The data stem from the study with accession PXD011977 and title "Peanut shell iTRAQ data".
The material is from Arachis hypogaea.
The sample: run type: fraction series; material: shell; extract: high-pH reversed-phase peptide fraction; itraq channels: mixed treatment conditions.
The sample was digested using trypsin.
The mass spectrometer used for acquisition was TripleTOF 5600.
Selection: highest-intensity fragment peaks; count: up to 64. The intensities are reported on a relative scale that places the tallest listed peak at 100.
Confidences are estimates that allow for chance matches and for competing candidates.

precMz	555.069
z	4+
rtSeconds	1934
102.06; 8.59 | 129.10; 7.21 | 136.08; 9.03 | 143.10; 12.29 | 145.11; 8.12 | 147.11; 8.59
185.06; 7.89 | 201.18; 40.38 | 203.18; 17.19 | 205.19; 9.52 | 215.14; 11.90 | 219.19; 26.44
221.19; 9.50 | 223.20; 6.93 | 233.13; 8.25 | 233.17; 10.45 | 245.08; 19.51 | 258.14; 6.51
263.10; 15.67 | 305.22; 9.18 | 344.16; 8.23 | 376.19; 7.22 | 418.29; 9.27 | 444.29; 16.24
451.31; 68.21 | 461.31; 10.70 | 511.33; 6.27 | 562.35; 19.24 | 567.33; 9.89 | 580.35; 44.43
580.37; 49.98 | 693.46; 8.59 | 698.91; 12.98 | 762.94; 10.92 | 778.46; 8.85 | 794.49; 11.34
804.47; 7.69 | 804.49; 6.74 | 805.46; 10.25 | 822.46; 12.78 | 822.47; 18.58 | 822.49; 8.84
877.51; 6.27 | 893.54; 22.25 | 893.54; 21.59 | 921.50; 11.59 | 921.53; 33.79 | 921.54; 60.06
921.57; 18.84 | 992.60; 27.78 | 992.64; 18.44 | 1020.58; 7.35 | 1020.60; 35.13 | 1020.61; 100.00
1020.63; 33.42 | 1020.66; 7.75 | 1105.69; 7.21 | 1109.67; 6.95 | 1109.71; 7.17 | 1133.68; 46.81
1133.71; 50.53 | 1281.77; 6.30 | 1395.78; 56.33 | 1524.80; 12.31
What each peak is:
  451.31 y1 +K[iTRAQ8plex]
  580.37 y2 +E
  693.46 y3 +I
  822.49 y4 +E
  461.31 b1 +[iTRAQ8plex]-R
  822.47 b4 +PYT
  921.54 b5 +V
  1020.61 b6 +V
  1133.71 b7 +L
  1395.78 b9 +FD
  562.35 y2-H2O
  804.47 b4-H2O
  805.46 b4-NH3
  794.49 a4
  893.54 a5
  102.06 imm(E)
  136.08 imm(Y)
Sequence: [iTRAQ8plex]-RPYTVVLFDEIEK[iTRAQ8plex], probability 99%
Formula: C89[13C]14H165N23[15N]2O28 | Explained intensity: 43% | Residues the ladder does not order: P2-T4, F8-D9